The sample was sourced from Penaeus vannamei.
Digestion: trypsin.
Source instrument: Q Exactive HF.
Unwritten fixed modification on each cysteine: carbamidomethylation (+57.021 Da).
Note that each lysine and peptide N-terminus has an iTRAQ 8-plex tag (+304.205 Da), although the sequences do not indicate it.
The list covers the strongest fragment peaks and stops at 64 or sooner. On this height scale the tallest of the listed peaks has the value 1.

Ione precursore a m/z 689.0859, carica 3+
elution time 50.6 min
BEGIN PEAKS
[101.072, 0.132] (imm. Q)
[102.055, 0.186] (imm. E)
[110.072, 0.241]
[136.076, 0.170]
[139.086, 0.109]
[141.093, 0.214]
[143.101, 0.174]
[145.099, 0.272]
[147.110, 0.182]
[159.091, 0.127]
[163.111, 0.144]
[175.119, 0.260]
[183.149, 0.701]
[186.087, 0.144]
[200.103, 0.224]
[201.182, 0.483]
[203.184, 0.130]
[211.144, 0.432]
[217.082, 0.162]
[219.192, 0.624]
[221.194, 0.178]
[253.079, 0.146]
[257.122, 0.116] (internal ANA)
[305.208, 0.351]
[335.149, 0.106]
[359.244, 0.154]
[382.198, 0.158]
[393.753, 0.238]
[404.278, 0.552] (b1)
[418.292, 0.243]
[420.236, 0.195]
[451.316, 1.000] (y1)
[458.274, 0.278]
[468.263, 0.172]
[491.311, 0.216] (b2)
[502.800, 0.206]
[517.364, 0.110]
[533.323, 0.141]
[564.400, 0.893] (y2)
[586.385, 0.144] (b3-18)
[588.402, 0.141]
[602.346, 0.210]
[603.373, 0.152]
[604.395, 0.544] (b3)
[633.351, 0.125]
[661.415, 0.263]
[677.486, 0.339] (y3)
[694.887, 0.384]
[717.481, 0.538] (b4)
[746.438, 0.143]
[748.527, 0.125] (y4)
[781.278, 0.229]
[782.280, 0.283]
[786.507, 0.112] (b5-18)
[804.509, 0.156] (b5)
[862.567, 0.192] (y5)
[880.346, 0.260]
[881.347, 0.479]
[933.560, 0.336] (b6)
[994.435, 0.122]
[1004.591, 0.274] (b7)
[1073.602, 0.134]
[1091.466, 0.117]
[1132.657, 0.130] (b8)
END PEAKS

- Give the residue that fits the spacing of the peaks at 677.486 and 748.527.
  Subtraction gives 71.041, which matches the residue mass of alanine (A) (71.037).

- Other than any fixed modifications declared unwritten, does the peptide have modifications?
  None to report.

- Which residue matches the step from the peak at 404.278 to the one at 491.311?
  They sit 87.033 apart, and that matches serine (S) (residue mass 87.032).

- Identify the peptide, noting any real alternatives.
  VSIISEAQANALLK (prob. 0.99)

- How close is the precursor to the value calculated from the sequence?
  With a calculated m/z of 689.0874, the error comes to -2.2 ppm.

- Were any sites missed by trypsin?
  Missed sites: 0.